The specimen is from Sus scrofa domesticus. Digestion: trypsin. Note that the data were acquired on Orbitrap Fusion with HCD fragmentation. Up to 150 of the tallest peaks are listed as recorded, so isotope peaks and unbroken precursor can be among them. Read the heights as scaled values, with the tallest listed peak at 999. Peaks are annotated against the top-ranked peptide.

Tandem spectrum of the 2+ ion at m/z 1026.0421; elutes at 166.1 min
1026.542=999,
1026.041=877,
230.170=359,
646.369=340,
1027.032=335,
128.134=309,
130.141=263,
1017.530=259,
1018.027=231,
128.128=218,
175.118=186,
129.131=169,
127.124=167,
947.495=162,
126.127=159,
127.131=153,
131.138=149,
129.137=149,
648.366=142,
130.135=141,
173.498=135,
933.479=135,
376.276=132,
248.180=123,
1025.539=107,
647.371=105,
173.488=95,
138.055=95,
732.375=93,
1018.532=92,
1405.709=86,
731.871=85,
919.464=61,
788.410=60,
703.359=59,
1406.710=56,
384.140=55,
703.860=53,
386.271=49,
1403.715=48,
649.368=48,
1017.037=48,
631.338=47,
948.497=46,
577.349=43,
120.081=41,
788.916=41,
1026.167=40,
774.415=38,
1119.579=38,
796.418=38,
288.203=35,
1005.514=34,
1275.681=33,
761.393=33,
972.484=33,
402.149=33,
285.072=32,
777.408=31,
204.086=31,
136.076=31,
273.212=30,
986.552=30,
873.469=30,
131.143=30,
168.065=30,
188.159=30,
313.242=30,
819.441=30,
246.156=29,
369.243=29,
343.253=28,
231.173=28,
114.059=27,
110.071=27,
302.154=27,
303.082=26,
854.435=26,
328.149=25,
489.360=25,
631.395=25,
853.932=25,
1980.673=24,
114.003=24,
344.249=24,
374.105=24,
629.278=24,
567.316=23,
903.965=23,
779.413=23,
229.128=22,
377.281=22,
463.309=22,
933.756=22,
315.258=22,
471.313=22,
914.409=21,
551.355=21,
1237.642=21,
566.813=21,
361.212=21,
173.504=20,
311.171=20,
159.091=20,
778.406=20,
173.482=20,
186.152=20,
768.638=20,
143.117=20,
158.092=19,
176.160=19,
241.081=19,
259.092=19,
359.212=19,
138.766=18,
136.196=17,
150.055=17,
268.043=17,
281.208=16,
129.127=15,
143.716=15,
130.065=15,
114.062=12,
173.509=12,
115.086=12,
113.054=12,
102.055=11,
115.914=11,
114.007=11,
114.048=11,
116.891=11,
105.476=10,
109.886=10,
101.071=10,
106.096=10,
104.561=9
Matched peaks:
175.118,y1
246.156,y2
646.369,y6
761.393,y7
919.464,y9
1403.715,y13
386.271,b1
648.366,b3
777.408,b4
1405.709,b10
703.359,b10(2+)
731.871,b11(2+)
788.410,b12(2+)
853.932,b13(2+)
158.092,y1-NH3
229.128,y2-NH3
631.338,b3-NH3
873.469,b5-NH3
986.552,b6-NH3
779.413,b12-H2O(2+)
1017.037,p-H2O(2+)
1017.530,p-NH3(2+)
1026.041,p(2+)
302.154,internal GIM
102.055,immonium E
120.081,immonium F
230.170,cleaved tag
126.127,reporter
127.124,reporter
127.131,reporter
128.128,reporter
128.134,reporter
129.127,reporter
129.131,reporter
129.137,reporter
130.135,reporter
130.141,reporter
131.138,reporter
131.143,reporter
231.173,cleaved tag M+1
647.371,y6 M+1
649.368,b3 M+1
703.860,b10(2+) M+1
732.375,b11(2+) M+1
778.406,b4 M+1
788.916,b12(2+) M+1
854.435,b13(2+) M+1
1018.027,p-NH3(2+) M+1
1018.532,p-NH3(2+) M+2
1026.542,p(2+) M+1
1406.710,b10 M+1
Best hit: [TMT6plex]-RFDEILEASDGIMVAR
Posterior probability: 0.99
Modifications: a TMT 6/10/11-plex tag on the N-terminus; Chemical formula: C86[13C]4H148N23[15N]O28S; Intensity explained: 69%; Cleavages seen: 11 of 15; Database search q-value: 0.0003; Source protein: Pyruvate kinase (PKM, A0A0B8S031); Residues: 279-294; Organism: Sus scrofa; Measured neutral mass: 2050.070 Da